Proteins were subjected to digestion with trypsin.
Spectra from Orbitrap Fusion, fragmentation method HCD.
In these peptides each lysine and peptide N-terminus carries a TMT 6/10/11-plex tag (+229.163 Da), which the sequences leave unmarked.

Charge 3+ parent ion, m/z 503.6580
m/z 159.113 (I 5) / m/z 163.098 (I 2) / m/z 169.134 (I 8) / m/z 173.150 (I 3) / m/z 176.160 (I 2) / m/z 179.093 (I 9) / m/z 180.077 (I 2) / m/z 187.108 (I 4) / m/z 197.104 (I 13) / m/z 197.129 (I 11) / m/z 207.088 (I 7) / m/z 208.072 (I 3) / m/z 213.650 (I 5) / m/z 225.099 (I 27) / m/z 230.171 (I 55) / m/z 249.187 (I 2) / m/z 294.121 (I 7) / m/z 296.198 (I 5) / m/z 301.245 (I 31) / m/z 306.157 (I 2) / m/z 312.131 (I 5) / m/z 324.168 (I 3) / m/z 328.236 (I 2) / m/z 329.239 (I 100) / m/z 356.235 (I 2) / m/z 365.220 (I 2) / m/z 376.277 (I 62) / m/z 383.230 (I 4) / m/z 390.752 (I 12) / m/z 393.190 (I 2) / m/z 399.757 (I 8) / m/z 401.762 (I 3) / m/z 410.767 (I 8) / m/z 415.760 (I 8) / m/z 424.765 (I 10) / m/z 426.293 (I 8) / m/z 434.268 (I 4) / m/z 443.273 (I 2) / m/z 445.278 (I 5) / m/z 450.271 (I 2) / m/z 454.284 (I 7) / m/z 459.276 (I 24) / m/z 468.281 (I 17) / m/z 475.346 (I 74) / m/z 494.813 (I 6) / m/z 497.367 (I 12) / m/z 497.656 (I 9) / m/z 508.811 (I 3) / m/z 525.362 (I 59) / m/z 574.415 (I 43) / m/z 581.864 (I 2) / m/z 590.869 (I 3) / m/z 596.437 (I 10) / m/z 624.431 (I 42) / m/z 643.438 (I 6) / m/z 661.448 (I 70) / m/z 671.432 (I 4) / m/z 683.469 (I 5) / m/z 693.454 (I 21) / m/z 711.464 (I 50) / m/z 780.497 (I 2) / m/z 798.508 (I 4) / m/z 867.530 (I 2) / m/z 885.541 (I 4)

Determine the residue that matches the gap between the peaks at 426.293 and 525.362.
Delta = 99.069; match: valine (V) (residue mass 99.068).

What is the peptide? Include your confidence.
VPVVSHSVVK (0.99)

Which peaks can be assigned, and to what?
b1	329.239
y2	475.346
y4	661.448
y1	376.277
b3	525.362
whole tag	230.171
b5	711.464
y3	574.415
b4	624.431
a1	301.245
SH internal	225.099
b7-H2O 2+	459.276
b5-H2O	693.454
b7 2+	468.281
SH-CO internal	197.104
a3	497.367
y5-H2O 2+	390.752
PV internal	197.129
b6 2+	424.765
a4	596.437
precursor-H2O 3+	497.656
b6-H2O 2+	415.760
b2	426.293
y5 2+	399.757
PV-CO internal	169.134
SH-H2O internal	207.088
SHS-H2O internal	294.121
y4-H2O	643.438
SHS internal	312.131
a5	683.469
VS-CO internal	159.113
PVV internal	296.198
y5	798.508
PVVS internal	383.230
y6	885.541
VS internal	187.108
y6-H2O 2+	434.268
b8-H2O 2+	508.811
y9 2+	590.869
VSH internal	324.168
y9-H2O 2+	581.864
y6 2+	443.273
y5-H2O	780.497
y6-H2O	867.530
VSH-H2O internal	306.157